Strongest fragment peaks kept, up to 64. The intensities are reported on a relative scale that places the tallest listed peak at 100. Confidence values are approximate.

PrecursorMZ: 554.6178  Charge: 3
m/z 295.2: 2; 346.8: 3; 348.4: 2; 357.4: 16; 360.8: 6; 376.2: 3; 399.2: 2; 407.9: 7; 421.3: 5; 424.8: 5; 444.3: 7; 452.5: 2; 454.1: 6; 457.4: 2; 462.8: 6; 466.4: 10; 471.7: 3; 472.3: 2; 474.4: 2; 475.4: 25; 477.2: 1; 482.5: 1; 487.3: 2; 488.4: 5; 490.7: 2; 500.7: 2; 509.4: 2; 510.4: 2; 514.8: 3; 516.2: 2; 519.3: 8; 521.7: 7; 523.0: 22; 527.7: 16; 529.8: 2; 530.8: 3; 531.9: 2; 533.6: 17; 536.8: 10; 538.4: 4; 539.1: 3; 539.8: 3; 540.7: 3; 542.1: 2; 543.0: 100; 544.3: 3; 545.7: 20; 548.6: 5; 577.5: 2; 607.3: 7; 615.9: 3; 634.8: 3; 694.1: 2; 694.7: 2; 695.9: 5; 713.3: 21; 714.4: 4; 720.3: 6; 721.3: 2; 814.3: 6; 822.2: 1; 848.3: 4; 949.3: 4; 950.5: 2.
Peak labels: 487.3 is y4; 713.3 is y6 +PE; 357.4 is y6++; 814.3 is y7 +T; 471.7 is y8++ +Q; 607.3 is b3 +(+229.16)-M(+15.99)TE; 720.3 is b4 +I; 848.3 is b5 +Q; 475.4 is b6++ +T; 519.3 is y9-H2O++; 466.4 is b6-H2O++; 714.4 is y6 iso1; 721.3 is b4 iso1
Putative IDs:
#1 (+229.16)-M(+15.99)TEIQTPENTPR (99%)
Mods: a TMT 6/10/11-plex tag on the N-terminus and oxidation on M1; Elemental formula: C66[13C]4H117N18[15N]O25S; Precursor error: +1.3 ppm; Backbone bonds with an ion: 5 of 11; Order not fixed by the main ion series: M1-E3, P7-E8, N9-R12

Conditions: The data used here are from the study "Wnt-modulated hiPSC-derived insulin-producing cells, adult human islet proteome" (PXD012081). The material is from Homo sapiens. Proteins were digested with trypsin. The instrument was Orbitrap Fusion, and the fragmentation method was CID. Fragment m/z values are accurate only to about 0.5.